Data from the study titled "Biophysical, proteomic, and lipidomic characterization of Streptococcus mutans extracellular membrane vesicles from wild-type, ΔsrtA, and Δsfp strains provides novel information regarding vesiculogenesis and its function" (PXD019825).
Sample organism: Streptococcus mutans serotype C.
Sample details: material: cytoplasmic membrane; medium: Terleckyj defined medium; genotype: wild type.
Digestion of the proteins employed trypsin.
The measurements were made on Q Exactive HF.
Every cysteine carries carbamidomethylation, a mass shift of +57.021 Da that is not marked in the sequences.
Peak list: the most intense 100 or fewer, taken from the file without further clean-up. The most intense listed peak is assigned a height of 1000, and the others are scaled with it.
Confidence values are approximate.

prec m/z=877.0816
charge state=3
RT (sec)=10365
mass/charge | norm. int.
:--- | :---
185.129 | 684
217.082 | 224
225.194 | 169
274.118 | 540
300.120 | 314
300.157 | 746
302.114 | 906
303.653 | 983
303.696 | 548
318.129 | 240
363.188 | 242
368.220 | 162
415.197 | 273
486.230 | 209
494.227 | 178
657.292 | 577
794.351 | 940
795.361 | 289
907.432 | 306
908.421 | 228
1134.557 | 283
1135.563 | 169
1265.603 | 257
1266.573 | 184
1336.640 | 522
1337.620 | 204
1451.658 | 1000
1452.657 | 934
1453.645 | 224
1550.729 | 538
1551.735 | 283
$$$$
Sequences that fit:
1) ALDWLTDTYVDAMNIIHYMTDK (0.99)
Modified residues: none
Mass error: -0.4 ppm
Matched intensity: 80%
Bonds covered: 13 of 21
Protein: Formate acetyltransferase (pfl, Q59934)
Position in protein: 482-503
Organism: Streptococcus mutans
Observed mass: 2628.223 Da
Order taken from the database: A1-L2, L5-Y9, N14-I15, T20-K22
Matched peaks:
185.129  b2
217.082  internal TD
274.118  internal DW-CO
300.120  internal TDT-H2O
300.157  b3
302.114  internal DW
318.129  internal TDT
363.188  y3
415.197  internal LDW
486.230  b4
494.227  y4
657.292  y5
794.351  y6
795.361  y6 iso1
907.432  y7
1134.557  y9
1135.563  y9 iso1
1265.603  y10
1336.640  y11
1451.658  y12
1452.657  y12 iso1
1550.729  y13
1551.735  y13 iso1